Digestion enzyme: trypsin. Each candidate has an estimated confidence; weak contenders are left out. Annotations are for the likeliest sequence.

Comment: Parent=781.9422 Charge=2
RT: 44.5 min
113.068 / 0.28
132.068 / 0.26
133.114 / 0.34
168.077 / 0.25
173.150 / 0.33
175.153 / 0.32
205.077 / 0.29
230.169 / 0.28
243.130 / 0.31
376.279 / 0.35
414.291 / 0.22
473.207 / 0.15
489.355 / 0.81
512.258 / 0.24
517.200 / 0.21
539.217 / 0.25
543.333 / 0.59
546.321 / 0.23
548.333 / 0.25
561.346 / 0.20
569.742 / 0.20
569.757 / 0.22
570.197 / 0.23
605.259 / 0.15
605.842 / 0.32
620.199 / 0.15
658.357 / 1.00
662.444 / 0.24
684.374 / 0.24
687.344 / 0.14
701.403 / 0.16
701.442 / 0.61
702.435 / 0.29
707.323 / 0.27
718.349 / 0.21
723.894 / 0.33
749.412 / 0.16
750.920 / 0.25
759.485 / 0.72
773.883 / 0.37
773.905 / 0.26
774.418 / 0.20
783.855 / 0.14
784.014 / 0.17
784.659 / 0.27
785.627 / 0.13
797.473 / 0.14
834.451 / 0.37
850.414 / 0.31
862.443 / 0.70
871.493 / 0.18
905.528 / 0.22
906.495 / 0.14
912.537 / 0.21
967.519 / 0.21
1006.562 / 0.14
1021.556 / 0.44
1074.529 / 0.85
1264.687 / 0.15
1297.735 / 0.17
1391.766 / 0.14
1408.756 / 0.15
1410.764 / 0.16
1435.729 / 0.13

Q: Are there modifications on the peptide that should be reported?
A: Yes. The peptide carries the following: a TMT 6/10/11-plex tag on the N-terminus and a TMT 6/10/11-plex tag on K10.

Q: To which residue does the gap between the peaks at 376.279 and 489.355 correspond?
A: The step is 113.076; leucine or isoleucine (L/I) has residue mass 113.084 and matches it.

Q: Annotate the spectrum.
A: y1 = 376.28, y2 = 489.36, y4 = 701.44, y6 = 905.53, b2 = 414.29, b3 = 543.33, b4 = 658.36, b6 = 862.44, b8 = 1074.53, a6 = 834.45, whole tag = 230.17

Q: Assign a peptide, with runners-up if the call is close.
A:
1. [TMT6plex]-ALEDGFPDIK[TMT6plex] (confidence 99%)

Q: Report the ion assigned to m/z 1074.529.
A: At m/z 1074.529 the ion is b8, which denotes the first 8 residues (ALEDGFPD), charge 1+.

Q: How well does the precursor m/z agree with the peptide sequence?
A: That is an error of -3.8 ppm, since the calculated m/z is 781.9452.

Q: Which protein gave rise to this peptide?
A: Dynein axonemal assembly factor 5 TPR repeats domain-containing protein (HaLaN_05775, A0A699YLS4, Haematococcus lacustris), residues 88 to 97.